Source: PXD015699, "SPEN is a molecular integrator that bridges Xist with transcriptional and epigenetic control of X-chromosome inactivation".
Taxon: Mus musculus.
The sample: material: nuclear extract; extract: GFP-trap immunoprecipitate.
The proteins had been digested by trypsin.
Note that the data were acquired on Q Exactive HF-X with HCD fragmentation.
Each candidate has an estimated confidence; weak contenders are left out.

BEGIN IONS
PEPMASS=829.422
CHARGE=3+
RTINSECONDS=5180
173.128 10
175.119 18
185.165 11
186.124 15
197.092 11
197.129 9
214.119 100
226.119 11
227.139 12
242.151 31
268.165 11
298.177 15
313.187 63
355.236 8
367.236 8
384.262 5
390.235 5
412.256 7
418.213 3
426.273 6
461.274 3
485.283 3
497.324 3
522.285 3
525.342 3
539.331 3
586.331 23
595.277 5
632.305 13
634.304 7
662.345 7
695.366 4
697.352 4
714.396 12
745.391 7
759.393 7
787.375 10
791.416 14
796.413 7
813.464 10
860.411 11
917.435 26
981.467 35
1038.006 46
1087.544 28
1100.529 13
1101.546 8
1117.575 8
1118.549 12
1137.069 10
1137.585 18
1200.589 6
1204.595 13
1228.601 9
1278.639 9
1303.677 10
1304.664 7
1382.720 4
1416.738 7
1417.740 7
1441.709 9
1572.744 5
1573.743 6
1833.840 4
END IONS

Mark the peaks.
y_4 = 390.235, y_5 +A = 461.274, y_7 +SN = 662.345, y_12 = 1278.639, y_13 +Y = 1441.709, y_14 +M = 1572.744, y_15^2 +F = 860.411, y_16 +N = 1833.840, y_16^2 = 917.435, y_17^2 +Q = 981.467, y_18^2 +L = 1038.006, y_19^2 +V = 1087.544, y_20^2 +V = 1137.069, b_2 +VN = 214.119, b_3 +V = 313.187, b_4 +V = 412.256, b_5 +L = 525.342, b_2-NH3 = 197.092, a_2 = 186.124, a_4 = 384.262, internal LQ = 242.151, internal NVVL = 426.273, y_14+i = 1573.743

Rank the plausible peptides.
VNVVLQNFMYTMLRDSNATAAK (prob. 99%)

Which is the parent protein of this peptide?
Protein SDA1 homolog (Sdad1, Q80UZ2), residues 157 to 178.

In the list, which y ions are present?
y4, y5, y7, y12, y13, y14, y15, y16, y17, y18, y19 and y20.

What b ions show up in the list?
b2, b3, b4 and b5.

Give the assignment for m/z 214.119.
You are looking at b_2 at m/z 214.119, which corresponds to the first 2 residues (VN), charge 1+.